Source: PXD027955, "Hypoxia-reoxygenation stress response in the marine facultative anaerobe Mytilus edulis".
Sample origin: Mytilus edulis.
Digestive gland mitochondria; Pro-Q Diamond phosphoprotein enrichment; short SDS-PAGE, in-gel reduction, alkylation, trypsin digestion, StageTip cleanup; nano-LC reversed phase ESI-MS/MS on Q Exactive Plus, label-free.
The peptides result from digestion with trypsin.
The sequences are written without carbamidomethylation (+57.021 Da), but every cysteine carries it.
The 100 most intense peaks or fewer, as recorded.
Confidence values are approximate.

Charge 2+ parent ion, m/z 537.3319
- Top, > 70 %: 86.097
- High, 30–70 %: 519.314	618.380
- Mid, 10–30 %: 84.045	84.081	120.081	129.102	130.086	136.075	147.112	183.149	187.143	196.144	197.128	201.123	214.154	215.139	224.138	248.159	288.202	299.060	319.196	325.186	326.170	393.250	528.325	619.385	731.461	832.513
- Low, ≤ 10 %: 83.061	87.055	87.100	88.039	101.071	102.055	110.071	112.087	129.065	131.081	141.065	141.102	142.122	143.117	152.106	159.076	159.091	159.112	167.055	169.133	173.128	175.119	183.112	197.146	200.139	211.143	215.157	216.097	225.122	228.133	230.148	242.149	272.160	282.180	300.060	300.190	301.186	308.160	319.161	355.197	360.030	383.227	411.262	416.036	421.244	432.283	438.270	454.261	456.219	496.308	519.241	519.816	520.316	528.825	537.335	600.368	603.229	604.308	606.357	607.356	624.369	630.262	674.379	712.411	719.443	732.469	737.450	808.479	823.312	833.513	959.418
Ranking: {"QLTIVSLATK": "confident"}
Modified residues: none | Precursor mass error: +0.0 ppm | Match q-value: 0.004 | Organism: Mytilus edulis | Neutral mass: 1072.649 Da | Peptide ends: one end was not made by the enzyme
Ion assignments:
* 147.112 = y1
* 248.159 = y2
* 319.196 = y3
* 432.283 = y4
* 519.314 = y5
* 618.380 = y6
* 731.461 = y7
* 832.513 = y8
* 242.149 = b2
* 129.102 = y1-H2O
* 130.086 = y1-NH3
* 230.148 = y2-H2O
* 301.186 = y3-H2O
* 600.368 = y6-H2O
* 224.138 = b2-H2O
* 225.122 = b2-NH3
* 325.186 = b3-H2O
* 326.170 = b3-NH3
* 438.270 = b4-H2O
* 624.369 = b6-H2O
* 737.450 = b7-H2O
* 101.071 = a1
* 214.154 = a2
* 528.325 = prec-H2O++
* 173.128 = SL-CO internal
* 183.112 = SL-H2O internal
* 187.143 = LT-CO internal
* 197.128 = LT-H2O internal
* 201.123 = SL internal
* 215.139 = LT internal
* 272.160 = SLA internal
* 282.180 = IVS-H2O internal
* 300.190 = IVS internal
* 84.045 = imm Q-NH3
* 84.081 = imm K-NH3
* 86.097 = imm L/I
* 87.100 = imm L/I isotope
* 215.157 = a2 isotope
* 520.316 = y5 isotope
* 528.825 = prec-H2O++ isotope
* 619.385 = y6 isotope
* 732.469 = y7 isotope
* 833.513 = y8 isotope